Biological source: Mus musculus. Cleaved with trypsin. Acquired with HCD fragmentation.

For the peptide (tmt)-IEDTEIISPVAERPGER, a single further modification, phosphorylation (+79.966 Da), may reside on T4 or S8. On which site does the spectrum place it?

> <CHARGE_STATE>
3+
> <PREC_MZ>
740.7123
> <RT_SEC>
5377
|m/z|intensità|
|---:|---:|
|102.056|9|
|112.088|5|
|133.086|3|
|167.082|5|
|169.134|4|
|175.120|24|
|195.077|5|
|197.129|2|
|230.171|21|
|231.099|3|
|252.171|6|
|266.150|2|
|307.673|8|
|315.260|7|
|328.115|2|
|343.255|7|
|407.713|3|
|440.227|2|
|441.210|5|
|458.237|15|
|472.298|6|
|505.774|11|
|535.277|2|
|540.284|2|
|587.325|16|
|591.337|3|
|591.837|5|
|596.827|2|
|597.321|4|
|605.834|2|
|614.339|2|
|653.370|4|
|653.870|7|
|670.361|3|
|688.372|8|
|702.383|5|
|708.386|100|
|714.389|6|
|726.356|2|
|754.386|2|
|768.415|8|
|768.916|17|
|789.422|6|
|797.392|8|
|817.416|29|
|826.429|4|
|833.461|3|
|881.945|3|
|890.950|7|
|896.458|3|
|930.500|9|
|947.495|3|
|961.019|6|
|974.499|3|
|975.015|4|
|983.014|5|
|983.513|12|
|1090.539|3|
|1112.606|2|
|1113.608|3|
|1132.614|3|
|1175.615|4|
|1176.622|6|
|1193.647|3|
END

b4 at 688.372 and b6 at 930.500 can be explained by S8 but not by T4. Localized to S8: (tmt)-IEDTEIIS(ph)PVAERPGER.

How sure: 99%
Peak labels: 817.42 = b5, 175.12 = y1, 230.17 = intact tag, 587.33 = b3, 458.24 = y4, 505.77 = y9++, 930.50 = b6, 102.06 = Imm-E, 797.39 = y7-NH3, 768.42 = y14-H3PO4++, 688.37 = b4, 307.67 = y5++, 315.26 = a1, 343.26 = b1, 789.42 = a5, 472.30 = b2, 112.09 = Imm-R-NH3, 441.21 = y4-NH3, 653.37 = y12-H3PO4++, 169.13 = int. PV-CO, 896.46 = y8-NH3, 407.71 = y7++, 231.10 = int. TE, 670.36 = b4-H2O, 881.95 = b13++, 596.83 = y11-H3PO4++, 726.36 = y6-NH3, 614.34 = y5, 197.13 = int. PV, 1112.61 = b8-H3PO4, 440.23 = y4-H2O, 540.28 = y10-H3PO4++